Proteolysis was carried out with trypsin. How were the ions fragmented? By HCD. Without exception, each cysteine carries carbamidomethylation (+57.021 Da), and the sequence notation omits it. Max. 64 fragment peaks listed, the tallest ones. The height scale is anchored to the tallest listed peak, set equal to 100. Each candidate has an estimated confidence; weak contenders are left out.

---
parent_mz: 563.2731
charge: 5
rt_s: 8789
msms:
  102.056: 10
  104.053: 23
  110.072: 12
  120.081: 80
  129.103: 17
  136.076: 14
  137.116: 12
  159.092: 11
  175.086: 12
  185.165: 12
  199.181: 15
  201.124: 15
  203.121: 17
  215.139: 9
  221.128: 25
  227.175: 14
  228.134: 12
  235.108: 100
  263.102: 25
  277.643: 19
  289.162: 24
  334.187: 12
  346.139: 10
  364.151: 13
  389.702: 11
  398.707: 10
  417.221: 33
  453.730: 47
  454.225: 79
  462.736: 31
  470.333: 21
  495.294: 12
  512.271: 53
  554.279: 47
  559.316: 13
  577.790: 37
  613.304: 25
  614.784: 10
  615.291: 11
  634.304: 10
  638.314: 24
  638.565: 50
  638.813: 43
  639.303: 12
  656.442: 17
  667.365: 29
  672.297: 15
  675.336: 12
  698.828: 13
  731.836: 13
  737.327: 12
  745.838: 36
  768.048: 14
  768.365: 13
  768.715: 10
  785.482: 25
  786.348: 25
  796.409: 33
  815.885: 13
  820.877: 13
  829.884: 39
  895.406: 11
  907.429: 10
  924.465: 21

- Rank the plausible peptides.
  * DFTFNKDGFRDFPAMVQELHQGGR (0.99)

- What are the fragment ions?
  289.162: y3; 417.221: y4; 554.279: y5; 277.643: y5++; 667.365: y6; 334.187: y6++; 796.409: y7; 398.707: y7++; 924.465: y8; 462.736: y8++; 512.271: y9++; 577.790: y10++; 613.304: y11++; 768.048: y20+++; 263.102: b2; 364.151: b3; 614.784: b10++; 672.297: b11++; 745.838: b12++; 829.884: b14++; 895.406: b15++; 389.702: y7-H2O++; 907.429: y8-NH3; 453.730: y8-H2O++; 454.225: y8-NH3++; 346.139: b3-H2O; 737.327: b12-NH3++; 820.877: b14-H2O++; 235.108: a2; 228.134: internal VQ; 102.056: imm E; 104.053: imm M; 110.072: imm H; 120.081: imm F; 615.291: b10++ isotope